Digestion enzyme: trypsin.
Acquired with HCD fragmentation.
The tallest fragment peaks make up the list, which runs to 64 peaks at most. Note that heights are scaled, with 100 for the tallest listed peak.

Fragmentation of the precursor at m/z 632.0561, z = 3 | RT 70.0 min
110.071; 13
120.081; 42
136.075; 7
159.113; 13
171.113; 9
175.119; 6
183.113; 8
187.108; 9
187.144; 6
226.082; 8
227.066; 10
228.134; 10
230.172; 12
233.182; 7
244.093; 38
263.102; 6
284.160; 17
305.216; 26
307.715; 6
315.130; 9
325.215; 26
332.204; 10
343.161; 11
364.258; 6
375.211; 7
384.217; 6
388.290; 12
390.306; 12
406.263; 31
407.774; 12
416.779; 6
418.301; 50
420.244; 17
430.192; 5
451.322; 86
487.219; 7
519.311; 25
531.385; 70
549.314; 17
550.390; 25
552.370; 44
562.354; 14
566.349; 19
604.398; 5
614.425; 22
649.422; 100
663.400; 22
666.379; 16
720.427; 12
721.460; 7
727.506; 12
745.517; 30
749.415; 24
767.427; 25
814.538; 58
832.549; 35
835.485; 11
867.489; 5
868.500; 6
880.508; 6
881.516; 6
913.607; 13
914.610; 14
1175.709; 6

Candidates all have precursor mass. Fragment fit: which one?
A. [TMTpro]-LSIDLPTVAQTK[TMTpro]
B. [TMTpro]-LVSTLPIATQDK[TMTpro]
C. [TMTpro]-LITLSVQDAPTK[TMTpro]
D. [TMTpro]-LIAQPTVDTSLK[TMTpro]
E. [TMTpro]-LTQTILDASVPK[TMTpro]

Choose C, [TMTpro]-LITLSVQDAPTK[TMTpro].

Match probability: 0.99
Ions assigned: 451.32: y1, 552.37: y2, 649.42: y3, 325.22: y3++, 835.49: y5, 418.30: b1, 531.39: b2, 745.52: b4, 832.55: b5, 614.43: b3-H2O, 727.51: b4-H2O, 814.54: b5-H2O, 913.61: b6-H2O, 390.31: a1, 159.11: internal SV-CO, 187.11: internal SV, 228.13: internal VQ, 244.09: internal QD, 315.13: internal QDA, 343.16: internal VQD, 430.19: internal SVQD, 305.22: whole tag, 914.61: b6-H2O isotope
Likely interfering peptide: [TMTpro]-TPYTIM[Oxidation]FGPDK[TMTpro], charge 3, m/z 632.02; its peaks: 566.35: y2, 663.40: y3, 666.38: b3, 720.43: y4, 767.43: b4, 867.49: y5, 880.51: b5